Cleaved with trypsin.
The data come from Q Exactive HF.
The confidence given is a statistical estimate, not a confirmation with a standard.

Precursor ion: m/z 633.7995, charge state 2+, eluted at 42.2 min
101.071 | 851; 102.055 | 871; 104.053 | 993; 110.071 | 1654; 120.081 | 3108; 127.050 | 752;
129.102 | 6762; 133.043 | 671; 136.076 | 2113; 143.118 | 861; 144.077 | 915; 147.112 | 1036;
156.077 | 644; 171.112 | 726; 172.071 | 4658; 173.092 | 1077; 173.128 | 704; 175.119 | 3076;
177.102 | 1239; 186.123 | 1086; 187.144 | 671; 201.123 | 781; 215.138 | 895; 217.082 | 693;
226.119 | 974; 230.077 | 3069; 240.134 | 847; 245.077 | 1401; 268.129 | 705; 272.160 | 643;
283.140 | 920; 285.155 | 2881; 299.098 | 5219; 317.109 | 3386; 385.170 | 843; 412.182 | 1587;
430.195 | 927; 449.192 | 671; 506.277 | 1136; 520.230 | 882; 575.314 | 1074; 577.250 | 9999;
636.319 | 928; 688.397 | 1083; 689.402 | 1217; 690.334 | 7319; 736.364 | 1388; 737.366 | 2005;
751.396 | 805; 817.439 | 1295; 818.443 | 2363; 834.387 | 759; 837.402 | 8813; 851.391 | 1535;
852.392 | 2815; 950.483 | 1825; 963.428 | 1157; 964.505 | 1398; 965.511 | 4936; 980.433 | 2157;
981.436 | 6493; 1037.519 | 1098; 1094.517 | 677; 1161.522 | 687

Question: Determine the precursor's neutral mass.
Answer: 1265.584 Da, calculated as (m/z − 1.00728) × 2.

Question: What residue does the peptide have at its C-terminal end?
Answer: It is arginine (R).

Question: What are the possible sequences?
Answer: DNSLFIGANC(cam)R
Reliability: 99%

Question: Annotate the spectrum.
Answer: 175.119 -> y(1) | 449.192 -> y(3) | 520.230 -> y(4) | 577.250 -> y(5) | 837.402 -> y(7) | 950.483 -> y(8) | 1037.519 -> y(9) | 230.077 -> b(2) | 317.109 -> b(3) | 430.195 -> b(4) | 299.098 -> b(3)-H2O | 412.182 -> b(4)-H2O | 143.118 -> int. IG-CO | 171.112 -> int. IG | 173.128 -> int. SL-CO | 201.123 -> int. SL | 120.081 -> imm(F) | 133.043 -> imm(C(cam))

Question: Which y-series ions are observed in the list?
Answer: y1, y3, y4, y5, y7, y8 and y9.

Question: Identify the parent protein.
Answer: Uncharacterized protein LOC116288363 (LOC116288363, A0A6P8H3P5, Actinia tenebrosa), residues 126 to 136.

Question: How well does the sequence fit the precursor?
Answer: The calculated value is m/z 633.7984, and the resulting error is +1.7 ppm.

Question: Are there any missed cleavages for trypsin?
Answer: None present.